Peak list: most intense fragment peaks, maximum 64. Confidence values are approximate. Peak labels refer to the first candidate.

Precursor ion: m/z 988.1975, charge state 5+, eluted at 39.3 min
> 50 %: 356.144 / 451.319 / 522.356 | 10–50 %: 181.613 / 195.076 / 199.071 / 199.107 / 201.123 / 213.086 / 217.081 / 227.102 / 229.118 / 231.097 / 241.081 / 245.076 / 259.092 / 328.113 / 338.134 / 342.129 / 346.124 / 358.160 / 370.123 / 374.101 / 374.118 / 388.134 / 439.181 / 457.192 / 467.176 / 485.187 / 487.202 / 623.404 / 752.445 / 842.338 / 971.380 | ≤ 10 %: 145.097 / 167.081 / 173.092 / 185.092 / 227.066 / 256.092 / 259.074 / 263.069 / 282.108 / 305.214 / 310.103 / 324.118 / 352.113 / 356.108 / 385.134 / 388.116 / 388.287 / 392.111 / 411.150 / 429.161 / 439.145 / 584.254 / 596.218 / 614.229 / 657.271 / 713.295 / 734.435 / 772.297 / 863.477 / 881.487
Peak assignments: 201.12 is a2, 229.12 is b2, 305.21 is tag ion, 328.11 is internal EDT-H2O, 338.13 is internal EEP-H2O, 346.12 is internal EDT, 356.11 is internal EDE-H2O, 356.14 is internal EEP, 358.16 is b3, 370.12 is internal EEE-H2O, 374.10 is internal EM[Oxidation]D-H2O, 374.12 is internal EDE, 388.13 is internal EEE, 392.11 is internal EM[Oxidation]D, 451.32 is y1, 457.19 is internal PEET, 485.19 is internal EEEP, 487.20 is b4, 522.36 is y2, 584.25 is b5, 623.40 is y3, 657.27 is internal PEETAE, 713.30 is b6, 734.44 is y4-H2O, 752.45 is y4, 842.34 is b7, 863.48 is y5-H2O, 881.49 is y5, 971.38 is b8
Top hit: VEEEPEEEPEETAEDTTEDTEQDEDEEM[Oxidation]DVGTDEEEETAK[TMTpro]
Posterior probability: 90%
Mods: oxidation on M28 and a TMTpro tag on K40 | Calculated mass: 4935.9591 Da | Error: -1.6 ppm | Explained intensity: 58% | Bonds covered: 12 of 39 | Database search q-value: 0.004 | Protein match: Endoplasmin (HSP90B1, P14625) | Organism: Homo sapiens | Measured neutral mass: 4935.951 Da

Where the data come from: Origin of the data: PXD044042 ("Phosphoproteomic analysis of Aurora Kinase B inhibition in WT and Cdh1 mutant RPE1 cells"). Species of origin: Homo sapiens. The sample: strain: RPE1; material: cells; tmt mix: wild type and Cdh1 mutant, barasertib and untreated. The protease used was trypsin. Spectra were recorded on Orbitrap Eclipse using HCD fragmentation.